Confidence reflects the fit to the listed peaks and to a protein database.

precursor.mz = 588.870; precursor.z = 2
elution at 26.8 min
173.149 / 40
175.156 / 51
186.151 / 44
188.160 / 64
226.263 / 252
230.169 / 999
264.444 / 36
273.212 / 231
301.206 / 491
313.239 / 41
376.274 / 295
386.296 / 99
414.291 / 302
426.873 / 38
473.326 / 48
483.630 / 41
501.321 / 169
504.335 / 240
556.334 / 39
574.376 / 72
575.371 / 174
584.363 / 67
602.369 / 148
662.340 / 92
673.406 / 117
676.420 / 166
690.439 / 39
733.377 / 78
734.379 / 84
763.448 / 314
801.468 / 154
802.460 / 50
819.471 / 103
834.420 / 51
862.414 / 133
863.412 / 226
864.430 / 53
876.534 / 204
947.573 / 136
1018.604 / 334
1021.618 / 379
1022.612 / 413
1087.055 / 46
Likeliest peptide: (tmt)-ALSTAQK(tmt)
Confidence: 0.99
Not ruled out: -
Modifications: a TMT 6/10/11-plex tag on the N-terminus and a TMT 6/10/11-plex tag on K7
Molecular formula: C46[13C]8H95N11[15N]2O15
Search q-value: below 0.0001
From protein: Golgin subfamily A member 4 (GOLGA4, Q13439)
Species: Homo sapiens
Measured neutral mass: 1175.725 Da
Stretches of unproven order: none
Peaks accounted for:
173.149 / 40 "unassigned"
175.156 / 51 "unassigned"
186.151 / 44 "unassigned"
188.160 / 64 "unassigned"
226.263 / 252 "unassigned"
230.169 / 999 "tag ion"
264.444 / 36 "unassigned"
273.212 / 231 "a1"
301.206 / 491 "b1"
313.239 / 41 "unassigned"
376.274 / 295 "y1"
386.296 / 99 "a2"
414.291 / 302 "b2"
426.873 / 38 "unassigned"
473.326 / 48 "a3"
483.630 / 41 "unassigned"
501.321 / 169 "b3"
504.335 / 240 "y2"
556.334 / 39 "unassigned"
574.376 / 72 "a4"
575.371 / 174 "y3"
584.363 / 67 "b4-H2O"
602.369 / 148 "b4"
662.340 / 92 "unassigned"
673.406 / 117 "b5"
676.420 / 166 "y4"
690.439 / 39 "unassigned"
733.377 / 78 "unassigned"
734.379 / 84 "unassigned"
763.448 / 314 "y5"
801.468 / 154 "b6"
802.460 / 50 "unassigned"
819.471 / 103 "unassigned"
834.420 / 51 "unassigned"
862.414 / 133 "unassigned"
863.412 / 226 "unassigned"
864.430 / 53 "unassigned"
876.534 / 204 "y6"
947.573 / 136 "unassigned"
1018.604 / 334 "unassigned"
1021.618 / 379 "unassigned"
1022.612 / 413 "unassigned"
1087.055 / 46 "unassigned"

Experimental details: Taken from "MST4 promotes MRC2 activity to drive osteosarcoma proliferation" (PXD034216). The biological material was derived from Homo sapiens. Experimental condition: strain: SaOS-2; material: osteosarcoma cells; tmt mix: MST4 overexpression and empty vector control, three replicates each. The digestion used trypsin. Instrument: Orbitrap Fusion, HCD.